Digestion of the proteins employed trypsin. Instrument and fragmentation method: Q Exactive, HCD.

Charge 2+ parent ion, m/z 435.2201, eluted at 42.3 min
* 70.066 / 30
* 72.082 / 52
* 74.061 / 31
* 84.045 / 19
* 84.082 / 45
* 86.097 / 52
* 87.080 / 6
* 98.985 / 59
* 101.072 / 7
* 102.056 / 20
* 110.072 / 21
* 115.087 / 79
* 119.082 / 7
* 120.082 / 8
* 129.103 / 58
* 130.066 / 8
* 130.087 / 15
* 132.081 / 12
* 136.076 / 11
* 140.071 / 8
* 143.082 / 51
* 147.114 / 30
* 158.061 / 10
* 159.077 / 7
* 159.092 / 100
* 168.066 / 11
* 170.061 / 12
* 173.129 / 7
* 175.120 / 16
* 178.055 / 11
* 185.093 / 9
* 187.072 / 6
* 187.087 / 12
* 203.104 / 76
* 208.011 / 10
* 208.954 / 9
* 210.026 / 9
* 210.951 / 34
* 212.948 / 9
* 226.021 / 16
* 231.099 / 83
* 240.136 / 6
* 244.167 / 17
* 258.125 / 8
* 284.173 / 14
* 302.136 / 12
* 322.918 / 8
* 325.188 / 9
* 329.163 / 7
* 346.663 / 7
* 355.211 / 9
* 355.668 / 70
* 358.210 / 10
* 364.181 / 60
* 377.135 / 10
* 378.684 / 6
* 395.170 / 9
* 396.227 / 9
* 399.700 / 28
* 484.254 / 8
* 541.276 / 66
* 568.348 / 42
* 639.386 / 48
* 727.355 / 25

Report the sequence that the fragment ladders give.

The precursor ion (m/z 435.2201, charge 2+) has a neutral mass of 868.426 Da.

y series, reading in from the C-terminus, initial value water plus a proton (19.018):
y1 147.114: +128.096 = K
y2 284.173: +137.059 = H
y3 355.211: +71.038 = A
y4 484.254: +129.043 = E
y5 541.276: +57.022 = G
y6 727.355: +186.079 = W
Step from the final y ion to the whole peptide (MH+): 142.08 = maybe A + A

b ladder, read from the N-terminal end, beginning with a proton (1.007):
b2 143.082: +142.075 = maybe A + A
b3 329.163: +186.081 = W

Result: {142.075}WGEAHK, incomplete where a mass is shown.

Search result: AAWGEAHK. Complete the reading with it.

Gap 142.075 -> AA (142.074)
Calculated mass 868.419 Da; observed 868.426 Da.

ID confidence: near certain
Annotation: 84.045 -> E-H2O immonium; 84.082 -> K-NH3 immonium; 102.056 -> E immonium; 110.072 -> H immonium; 115.087 -> a2+; 129.103 -> y1-H2O+; 130.087 -> y1-NH3+; 143.082 -> b2+; 147.114 -> y1+; 159.092 -> W immonium; 284.173 -> y2+; 329.163 -> b3+; 355.211 -> y3+; 355.668 -> y6-NH3++; 364.181 -> y6++; 395.170 -> GEAH internal; 399.700 -> y7++; 484.254 -> y4+; 541.276 -> y5+; 727.355 -> y6+